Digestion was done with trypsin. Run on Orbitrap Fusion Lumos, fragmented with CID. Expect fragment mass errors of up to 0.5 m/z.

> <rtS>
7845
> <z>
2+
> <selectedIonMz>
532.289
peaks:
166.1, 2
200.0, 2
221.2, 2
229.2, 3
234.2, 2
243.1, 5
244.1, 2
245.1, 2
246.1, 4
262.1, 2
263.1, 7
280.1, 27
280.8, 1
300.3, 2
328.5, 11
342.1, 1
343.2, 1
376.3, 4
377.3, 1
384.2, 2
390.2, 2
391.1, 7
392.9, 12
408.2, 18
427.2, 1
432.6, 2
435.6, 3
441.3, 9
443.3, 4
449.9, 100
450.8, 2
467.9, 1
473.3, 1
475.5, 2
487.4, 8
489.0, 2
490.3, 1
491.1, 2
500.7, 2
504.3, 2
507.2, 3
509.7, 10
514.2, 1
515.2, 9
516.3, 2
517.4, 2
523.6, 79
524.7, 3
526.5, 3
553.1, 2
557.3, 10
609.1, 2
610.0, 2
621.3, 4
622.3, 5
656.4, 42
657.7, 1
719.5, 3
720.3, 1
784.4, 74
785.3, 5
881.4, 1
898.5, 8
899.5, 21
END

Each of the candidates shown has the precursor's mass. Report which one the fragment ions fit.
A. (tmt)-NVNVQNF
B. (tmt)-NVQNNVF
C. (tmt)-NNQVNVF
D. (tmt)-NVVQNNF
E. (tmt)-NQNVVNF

(tmt)-NVNVQNF, candidate A.

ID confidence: 0.99
Peak labels: {"263.1": "y2-NH3", "280.1": "y2", "390.2": "y3-H2O", "391.1": "y3-NH3", "408.2": "y3", "443.3": "b2", "507.2": "y4", "523.6": "prec-H2O++", "557.3": "b3", "621.3": "y5", "656.4": "b4", "784.4": "b5", "785.3": "b5 iso1", "898.5": "b6"}